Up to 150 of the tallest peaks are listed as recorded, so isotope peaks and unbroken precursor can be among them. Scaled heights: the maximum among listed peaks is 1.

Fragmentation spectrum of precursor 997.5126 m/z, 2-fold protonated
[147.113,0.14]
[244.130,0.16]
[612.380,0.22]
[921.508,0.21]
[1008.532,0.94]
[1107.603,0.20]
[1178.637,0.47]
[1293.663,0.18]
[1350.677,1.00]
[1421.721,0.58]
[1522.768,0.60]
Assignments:
147.113,y_1 +K
921.508,y_9
1008.532,y_10 +S
1107.603,y_11 +V
1178.637,y_12 +A
1293.663,y_13 +D
1350.677,y_14 +G
1421.721,y_15 +A
1522.768,y_16 +T
244.130,int(SGV)
Rank 1: LDSGVTAGDAVSGAFDSLLAK (high, 90%)
Modified residues: none | Matched intensity: 95% | Order not fixed by the main ion series: L1-V5, G13-A20

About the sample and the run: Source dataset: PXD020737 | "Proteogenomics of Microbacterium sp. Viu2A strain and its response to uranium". organism=Microbacterium sp. Protease for the digest: trypsin. Acquisition instrument: Q Exactive HF.